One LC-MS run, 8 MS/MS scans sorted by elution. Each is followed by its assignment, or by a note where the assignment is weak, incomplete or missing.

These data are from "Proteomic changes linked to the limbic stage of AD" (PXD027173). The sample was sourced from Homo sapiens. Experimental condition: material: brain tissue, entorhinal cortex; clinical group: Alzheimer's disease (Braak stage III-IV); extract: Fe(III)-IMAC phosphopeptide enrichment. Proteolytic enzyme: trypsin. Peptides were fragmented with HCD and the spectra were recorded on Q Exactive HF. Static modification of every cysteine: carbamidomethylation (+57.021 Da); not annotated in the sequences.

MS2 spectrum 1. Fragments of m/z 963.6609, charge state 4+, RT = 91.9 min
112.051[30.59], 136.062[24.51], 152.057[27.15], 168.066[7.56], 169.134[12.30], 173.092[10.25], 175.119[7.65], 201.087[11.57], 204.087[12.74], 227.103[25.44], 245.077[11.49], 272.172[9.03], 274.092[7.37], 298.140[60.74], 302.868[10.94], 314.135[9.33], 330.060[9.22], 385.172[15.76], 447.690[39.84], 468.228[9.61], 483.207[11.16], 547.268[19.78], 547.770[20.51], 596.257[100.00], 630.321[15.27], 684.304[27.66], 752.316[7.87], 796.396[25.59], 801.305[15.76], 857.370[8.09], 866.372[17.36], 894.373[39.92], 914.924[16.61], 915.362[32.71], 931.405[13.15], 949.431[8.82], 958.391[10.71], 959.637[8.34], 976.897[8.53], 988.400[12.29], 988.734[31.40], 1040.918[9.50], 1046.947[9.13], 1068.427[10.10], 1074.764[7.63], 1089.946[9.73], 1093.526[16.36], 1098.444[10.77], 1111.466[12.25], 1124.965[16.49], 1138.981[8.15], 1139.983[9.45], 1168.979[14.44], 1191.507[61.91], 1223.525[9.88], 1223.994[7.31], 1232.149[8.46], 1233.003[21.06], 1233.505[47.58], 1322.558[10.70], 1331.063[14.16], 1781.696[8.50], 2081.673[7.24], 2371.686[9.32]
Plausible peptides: {"TDPAPMAPPPRGEEEEEEEEDEPVPEAPS[Phospho]PTQER": "high"}
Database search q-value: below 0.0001
Protein: CAP-Gly domain-containing linker protein 3 (CLIP3, Q96DZ5)
What each peak is: 596.257 is y10++ | 1191.507 is y10+ | 298.140 is int PEA | 1233.505 is b22++ 13C | 894.373 is y7+ | 447.690 is y7++ | 684.304 is b7+ | 796.396 is y7-H3PO4+ | 1233.003 is b22++ | 547.770 is y10-H3PO4++ 13C | 547.268 is y10-H3PO4++ | 1093.526 is y10-H3PO4+ | 385.172 is b4+ | 630.321 is y5+ | 1331.063 is b24++ | 483.207 is y8++ | 1322.558 is b24-NH3++ | 468.228 is int PAPMA | 314.135 is b3+ | 175.119 is y1+ | 1223.994 is b22-H2O++

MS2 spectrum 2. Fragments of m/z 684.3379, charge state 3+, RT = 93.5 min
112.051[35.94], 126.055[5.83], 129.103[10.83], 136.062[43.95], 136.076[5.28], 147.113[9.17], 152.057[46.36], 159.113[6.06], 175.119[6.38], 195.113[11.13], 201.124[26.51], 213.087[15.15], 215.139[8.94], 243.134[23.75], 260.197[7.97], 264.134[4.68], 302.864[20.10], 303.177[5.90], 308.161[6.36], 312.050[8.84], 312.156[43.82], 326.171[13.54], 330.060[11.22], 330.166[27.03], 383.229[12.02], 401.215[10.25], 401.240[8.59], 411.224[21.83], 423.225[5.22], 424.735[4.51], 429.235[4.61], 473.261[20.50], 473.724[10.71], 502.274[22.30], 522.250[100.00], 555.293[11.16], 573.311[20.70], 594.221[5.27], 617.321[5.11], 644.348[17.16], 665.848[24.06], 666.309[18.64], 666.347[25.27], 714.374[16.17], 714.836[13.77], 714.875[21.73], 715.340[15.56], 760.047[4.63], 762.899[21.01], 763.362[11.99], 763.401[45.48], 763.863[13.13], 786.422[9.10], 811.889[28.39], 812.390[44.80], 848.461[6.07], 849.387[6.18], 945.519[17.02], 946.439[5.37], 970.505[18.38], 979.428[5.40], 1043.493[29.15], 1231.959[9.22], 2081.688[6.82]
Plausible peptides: {"LESVPPPPPS[Phospho]PSAAAAGAAGAR": "very high"}
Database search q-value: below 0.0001
Protein: Arf-GAP with GTPase, ANK repeat and PH domain-containing protein 2 (AGAP2, Q99490)
What each peak is: 812.390 is y18++ 13C | 312.156 is b3-H2O+ | 811.889 is y18++ | 330.166 is b3+ | 666.347 is y16-H3PO4++ 13C | 665.848 is y16-H3PO4++ | 243.134 is b2+ | 502.274 is y6+ | 411.224 is b4-H2O+ | 714.875 is y17-H3PO4++ 13C | 762.899 is y18-H3PO4++ | 573.311 is y7+ | 666.309 is y15++ | 970.505 is y12+ | 644.348 is y8+ | 714.374 is y17-H3PO4++ | 715.340 is y16++ 13C | 714.836 is y16++ | 763.863 is y17++ 13C | 763.362 is y17++ | 786.422 is y10+ | 215.139 is a2+ | 401.240 is a4+ | 175.119 is y1+ | 303.177 is y3+ | 617.321 is y15-H3PO4++ | 429.235 is b4+

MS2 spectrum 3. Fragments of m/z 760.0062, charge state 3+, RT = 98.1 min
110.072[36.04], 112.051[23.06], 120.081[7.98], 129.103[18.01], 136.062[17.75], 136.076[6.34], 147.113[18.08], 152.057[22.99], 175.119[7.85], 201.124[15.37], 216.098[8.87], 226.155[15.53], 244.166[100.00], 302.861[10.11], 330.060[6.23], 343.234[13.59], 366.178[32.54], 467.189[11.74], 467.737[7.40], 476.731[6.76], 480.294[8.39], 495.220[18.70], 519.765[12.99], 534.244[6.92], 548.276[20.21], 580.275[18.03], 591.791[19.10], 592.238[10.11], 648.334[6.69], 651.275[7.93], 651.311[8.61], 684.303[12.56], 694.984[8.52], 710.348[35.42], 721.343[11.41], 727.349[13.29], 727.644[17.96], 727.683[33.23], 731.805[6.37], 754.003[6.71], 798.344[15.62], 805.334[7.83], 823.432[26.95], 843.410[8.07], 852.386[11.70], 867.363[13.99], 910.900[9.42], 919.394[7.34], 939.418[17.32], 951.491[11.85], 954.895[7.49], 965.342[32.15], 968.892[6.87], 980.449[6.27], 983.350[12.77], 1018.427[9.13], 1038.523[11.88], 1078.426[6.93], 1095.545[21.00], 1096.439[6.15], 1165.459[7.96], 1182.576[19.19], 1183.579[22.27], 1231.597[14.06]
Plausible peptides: {"DLHESS[Phospho]FSLSGSQIDDHVPK": "low", "DLHES[Phospho]SFSLSGSQIDDHVPK": "low"}
Positional isomers that this scan does not fully resolve.
Protein: Dihydropyrimidinase-related protein 5 (DPYSL5, Q9BPU6)
What each peak is, assuming the first: 244.166 is y2+ | 110.072 is immonium H | 710.348 is y6+ | 727.683 is prec-H3PO4+++ 13C | 366.178 is b3+ | 965.342 is b8-H2O+ | 823.432 is y7+ | 1183.579 is y11+ 13C | 1095.545 is y10+ | 548.276 is y10++ | 1182.576 is y11+ | 591.791 is y11++ | 495.220 is b4+ | 147.113 is y1+ | 129.103 is y1-H2O+ | 798.344 is b7-H3PO4+ | 226.155 is y2-H2O+ | 201.124 is a2+ | 343.234 is y3+ | 727.349 is prec-H3PO4+++ | 519.765 is y9++ | 983.350 is b8+ | 1038.523 is y9+ | 951.491 is y8+ | 467.189 is int DDHV | 592.238 is b10++ | 216.098 is int SQ | 480.294 is y4+ | 843.410 is y16-H3PO4++ | 120.081 is immonium F | 1165.459 is b10-H2O+ | 651.275 is b6-H3PO4+ | 467.737 is y8-NH3++ | 1078.426 is b9-H2O+ | 754.003 is prec-H2O+++ | 648.334 is y12++ | 1096.439 is b9+

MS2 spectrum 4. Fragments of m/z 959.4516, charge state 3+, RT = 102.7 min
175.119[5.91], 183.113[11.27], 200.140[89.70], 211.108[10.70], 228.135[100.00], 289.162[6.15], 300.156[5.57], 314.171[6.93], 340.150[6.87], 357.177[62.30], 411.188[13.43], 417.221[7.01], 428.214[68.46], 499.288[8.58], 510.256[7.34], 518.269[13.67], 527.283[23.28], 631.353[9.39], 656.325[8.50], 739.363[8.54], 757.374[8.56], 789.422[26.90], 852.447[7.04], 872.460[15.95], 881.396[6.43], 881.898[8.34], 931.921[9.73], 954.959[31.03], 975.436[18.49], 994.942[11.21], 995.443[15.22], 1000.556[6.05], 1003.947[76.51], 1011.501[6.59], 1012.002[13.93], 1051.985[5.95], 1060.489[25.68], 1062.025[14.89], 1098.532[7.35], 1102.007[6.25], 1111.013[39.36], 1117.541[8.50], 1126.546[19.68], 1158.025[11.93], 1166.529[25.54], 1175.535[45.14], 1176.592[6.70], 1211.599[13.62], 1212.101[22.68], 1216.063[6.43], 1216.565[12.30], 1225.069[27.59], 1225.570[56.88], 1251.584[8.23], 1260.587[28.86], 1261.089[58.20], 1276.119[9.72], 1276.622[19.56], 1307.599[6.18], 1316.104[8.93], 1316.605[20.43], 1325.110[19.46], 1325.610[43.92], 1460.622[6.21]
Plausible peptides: {"NLEAVETLGSTSTICSDKT[Phospho]GTLTQNR": "high"}
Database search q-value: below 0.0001
What each peak is: 228.135 is b2+ | 200.140 is a2+ | 1003.947 is y18++ | 428.214 is b4+ | 357.177 is b3+ | 1261.089 is y23++ 13C | 1225.570 is y22++ 13C | 1175.535 is y21++ | 1325.610 is y24++ 13C | 1111.013 is y20++ | 954.959 is y18-H3PO4++ | 1260.587 is y23++ | 1225.069 is y22++ | 789.422 is y7+ | 1060.489 is y19++ | 1166.529 is y21-H2O++ | 527.283 is b5+ | 1212.101 is y23-H3PO4++ 13C | 1316.605 is y24-NH3++ | 1126.546 is y21-H3PO4++ | 1276.622 is y24-H3PO4++ 13C | 1325.110 is y24++ | 975.436 is y17++ | 872.460 is y8-H3PO4+ | 995.443 is y18-NH3++ | 1062.025 is y20-H3PO4++ | 1012.002 is y19-H3PO4++ 13C | 518.269 is y4+ | 1211.599 is y23-H3PO4++ | 411.188 is b4-NH3+ | 1216.565 is y22-NH3++ | 994.942 is y18-H2O++ | 211.108 is b2-NH3+ | 931.921 is y16++ | 1276.119 is y24-H3PO4++ | 631.353 is y5+ | 1316.104 is y24-H2O++ | 499.288 is a5+ | 757.374 is b7+ | 739.363 is b7-H2O+ | 656.325 is b6+ | 881.898 is y15++ 13C | 1251.584 is y23-H2O++ | 1098.532 is y9+ | 510.256 is b5-NH3+ | 852.447 is b8-H2O+ | 417.221 is y3+ | 314.171 is int LEA | 340.150 is b3-NH3+ | 1011.501 is y19-H3PO4++ | 881.396 is y15++ | 1216.063 is y22-H2O++ | 1102.007 is y20-H2O++ | 1460.622 is y12+ | 289.162 is y2+ | 1000.556 is y9-H3PO4+ | 1051.985 is y19-NH3++ | 175.119 is y1+ | 300.156 is int EAV

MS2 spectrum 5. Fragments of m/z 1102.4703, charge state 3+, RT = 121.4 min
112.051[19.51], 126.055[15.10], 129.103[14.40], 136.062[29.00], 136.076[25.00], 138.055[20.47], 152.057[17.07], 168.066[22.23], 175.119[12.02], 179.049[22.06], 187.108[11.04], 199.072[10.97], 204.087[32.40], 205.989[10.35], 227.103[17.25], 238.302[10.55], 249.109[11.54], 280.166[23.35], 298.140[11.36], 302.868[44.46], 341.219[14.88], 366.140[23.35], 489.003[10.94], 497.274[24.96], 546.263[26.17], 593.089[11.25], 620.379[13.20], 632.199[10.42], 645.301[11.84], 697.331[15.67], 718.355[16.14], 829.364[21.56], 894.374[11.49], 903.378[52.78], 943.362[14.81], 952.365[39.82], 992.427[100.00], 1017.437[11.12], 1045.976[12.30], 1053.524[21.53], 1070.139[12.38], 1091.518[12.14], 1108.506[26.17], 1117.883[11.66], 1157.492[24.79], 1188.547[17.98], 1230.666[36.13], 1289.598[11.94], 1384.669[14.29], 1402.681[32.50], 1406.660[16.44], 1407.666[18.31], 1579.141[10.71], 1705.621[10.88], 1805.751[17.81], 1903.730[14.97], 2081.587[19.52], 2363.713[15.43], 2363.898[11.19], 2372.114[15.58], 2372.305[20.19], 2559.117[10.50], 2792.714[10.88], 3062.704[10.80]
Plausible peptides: {"HFTEQWYPVTLPTGSGGSGGMGSGGGGGS[Phospho]GGGSGGK": "very low", "HFTEQWYPVTLPTGSGGSGGMGSGGGGGSGGGS[Phospho]GGK": "very low", "HFTEQWYPVTLPTGSGGSGGMGS[Phospho]GGGGGSGGGSGGK": "very low"}
Positional isomers that this scan does not fully resolve.
What each peak is, assuming the first: 992.427 is b7+ | 903.378 is y25-H3PO4++ | 952.365 is y25++ | 1402.681 is b11+ | 1108.506 is y29-H3PO4++ | 136.076 is immonium Y | 1157.492 is y29++ | 829.364 is b6+ | 1188.547 is b9+ | 1805.751 is y25-H3PO4+ | 1903.730 is y25+ | 943.362 is y25-H2O++ | 129.103 is y1-H2O+ | 1384.669 is b11-H2O+ | 1289.598 is b10+ | 645.301 is b10++ | 249.109 is b4-H2O++ | 1017.437 is y15-H3PO4+ | 187.108 is y2-NH3+ | 1705.621 is y23+

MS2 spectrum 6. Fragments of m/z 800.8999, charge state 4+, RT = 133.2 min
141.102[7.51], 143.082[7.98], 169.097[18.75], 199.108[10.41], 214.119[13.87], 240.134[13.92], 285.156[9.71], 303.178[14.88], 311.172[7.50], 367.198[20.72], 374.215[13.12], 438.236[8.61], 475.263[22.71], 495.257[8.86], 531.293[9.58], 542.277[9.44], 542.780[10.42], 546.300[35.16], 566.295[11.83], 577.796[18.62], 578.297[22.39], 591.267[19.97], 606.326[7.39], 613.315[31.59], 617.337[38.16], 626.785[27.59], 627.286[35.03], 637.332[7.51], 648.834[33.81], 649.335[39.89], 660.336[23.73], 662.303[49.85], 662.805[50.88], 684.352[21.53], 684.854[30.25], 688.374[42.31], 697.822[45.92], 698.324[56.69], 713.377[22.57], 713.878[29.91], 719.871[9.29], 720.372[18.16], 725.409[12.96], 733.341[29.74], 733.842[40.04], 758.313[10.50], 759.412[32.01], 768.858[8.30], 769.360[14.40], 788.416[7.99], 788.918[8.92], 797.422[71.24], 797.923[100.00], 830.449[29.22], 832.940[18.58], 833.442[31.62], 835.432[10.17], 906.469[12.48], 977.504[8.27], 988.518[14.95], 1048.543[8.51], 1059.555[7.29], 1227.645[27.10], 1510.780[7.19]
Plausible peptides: {"S[Phospho]PPGPLEPSPAAAAAAAAPAPTPAASAAAAAATAGAR": "high"}
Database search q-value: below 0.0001
Protein: Guanylate cyclase soluble subunit alpha-2 (GUCY1A2, P33402)
What each peak is: 797.923 is y19++ 13C | 797.422 is y19++ | 688.374 is y8+ | 617.337 is y7+ | 546.300 is y6+ | 759.412 is y9+ | 833.442 is y20++ 13C | 713.878 is y17++ 13C | 830.449 is y10+ | 1227.645 is y15+ | 660.336 is b7-H3PO4+ | 475.263 is y5+ | 713.377 is y17++ | 367.198 is int PAPT | 832.940 is y20++ | 988.518 is y12+ | 303.178 is y3+ | 240.134 is int PAA | 214.119 is int AAA | 374.215 is y4+ | 758.313 is b7+ | 285.156 is int AAAA | 531.293 is b6-H3PO4+ | 788.918 is y19-H2O++ 13C | 495.257 is int PSPAAA | 438.236 is int PTPAA | 788.416 is y19-H2O++ | 311.172 is int PAAA | 1059.555 is y13+

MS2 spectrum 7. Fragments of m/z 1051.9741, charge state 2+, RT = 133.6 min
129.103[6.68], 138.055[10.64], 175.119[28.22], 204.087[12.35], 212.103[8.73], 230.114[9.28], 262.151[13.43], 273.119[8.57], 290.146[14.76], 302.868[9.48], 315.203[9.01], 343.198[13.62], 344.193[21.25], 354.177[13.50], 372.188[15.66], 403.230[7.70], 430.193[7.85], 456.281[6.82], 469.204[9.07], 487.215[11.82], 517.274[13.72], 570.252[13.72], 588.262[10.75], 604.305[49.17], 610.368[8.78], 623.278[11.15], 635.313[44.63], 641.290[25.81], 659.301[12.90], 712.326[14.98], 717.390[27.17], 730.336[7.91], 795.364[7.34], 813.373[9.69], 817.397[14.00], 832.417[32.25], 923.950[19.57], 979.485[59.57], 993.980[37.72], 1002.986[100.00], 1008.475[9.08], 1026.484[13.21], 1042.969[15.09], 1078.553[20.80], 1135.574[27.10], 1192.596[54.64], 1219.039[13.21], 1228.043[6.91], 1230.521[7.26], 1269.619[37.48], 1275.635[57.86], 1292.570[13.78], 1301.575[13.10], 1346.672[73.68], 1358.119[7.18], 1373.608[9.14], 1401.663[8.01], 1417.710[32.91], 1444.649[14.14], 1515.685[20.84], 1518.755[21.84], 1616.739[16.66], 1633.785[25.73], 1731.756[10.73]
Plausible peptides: {"GTGGVDTAAT[Phospho]GGVFDISNLDR": "very high"}
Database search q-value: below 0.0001
Protein: Creatine kinase U-type, mitochondrial (CKMT1A, P12532)
What each peak is: 1002.986 is prec-H3PO4++ | 1346.672 is y13-H3PO4+ | 979.485 is y8+ | 1275.635 is y12-H3PO4+ | 1192.596 is y11+ | 604.305 is y5+ | 1417.710 is y14-H3PO4+ | 832.417 is y7+ | 175.119 is y1+ | 717.390 is y6+ | 1135.574 is y10+ | 641.290 is b8-H2O+ | 1633.785 is y16-H3PO4+ | 1518.755 is y15-H3PO4+ | 344.193 is a5+ | 1515.685 is y14+ | 1078.553 is y9+ | 923.950 is y19-H3PO4++ | 1616.739 is y15+ | 372.188 is b5+ | 1042.969 is prec-H2O++ | 712.326 is b9-H2O+ | 290.146 is y2+ | 1444.649 is y13+ | 817.397 is y16-H3PO4++ | 517.274 is y4+ | 570.252 is b7-H2O+ | 354.177 is b5-H2O+ | 1026.484 is b13-H3PO4+ | 659.301 is b8+ | 487.215 is b6+ | 588.262 is b7+ | 1731.756 is y16+ | 813.373 is b10-H3PO4+ | 1373.608 is y12+ | 469.204 is b6-H2O+ | 273.119 is b4+ | 1401.663 is b16-H3PO4+ | 730.336 is b9+ | 430.193 is int DISN | 403.230 is y3+

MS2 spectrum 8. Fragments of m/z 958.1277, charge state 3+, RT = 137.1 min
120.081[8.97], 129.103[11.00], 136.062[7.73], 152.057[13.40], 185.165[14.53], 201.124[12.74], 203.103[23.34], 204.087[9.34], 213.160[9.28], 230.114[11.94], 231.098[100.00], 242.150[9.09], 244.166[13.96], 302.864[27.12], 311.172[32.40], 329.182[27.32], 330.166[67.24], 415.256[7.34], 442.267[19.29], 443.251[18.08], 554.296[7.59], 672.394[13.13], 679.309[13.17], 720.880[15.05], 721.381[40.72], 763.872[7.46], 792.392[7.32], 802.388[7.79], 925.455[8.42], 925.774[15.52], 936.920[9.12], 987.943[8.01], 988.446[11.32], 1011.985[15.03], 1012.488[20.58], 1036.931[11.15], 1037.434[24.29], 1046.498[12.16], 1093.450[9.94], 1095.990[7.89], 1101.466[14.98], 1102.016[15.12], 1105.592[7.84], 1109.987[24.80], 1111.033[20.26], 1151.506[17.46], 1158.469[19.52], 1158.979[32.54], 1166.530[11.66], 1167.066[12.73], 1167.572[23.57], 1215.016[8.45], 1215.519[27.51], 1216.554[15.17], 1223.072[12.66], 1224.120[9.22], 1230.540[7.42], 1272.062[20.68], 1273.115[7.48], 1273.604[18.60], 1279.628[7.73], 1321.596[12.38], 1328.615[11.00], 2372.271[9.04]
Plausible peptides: {"VTQILQS[Phospho]PAFREDLECLIQEQM[Oxidation]K": "high"}
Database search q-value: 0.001
Protein: Gamma-adducin (ADD3, Q9UEY8)
What each peak is: 311.172 is b3-H2O+ | 329.182 is b3+ | 1167.572 is y19-H3PO4++ 13C | 1012.488 is y16++ 13C | 442.267 is b4+ | 1011.985 is y16++ | 679.309 is y5+ | 201.124 is b2+ | 1167.066 is y19-H3PO4++ | 1046.498 is y17-H3PO4++ | 129.103 is y1-H2O+ | 120.081 is immonium F | 792.392 is y6+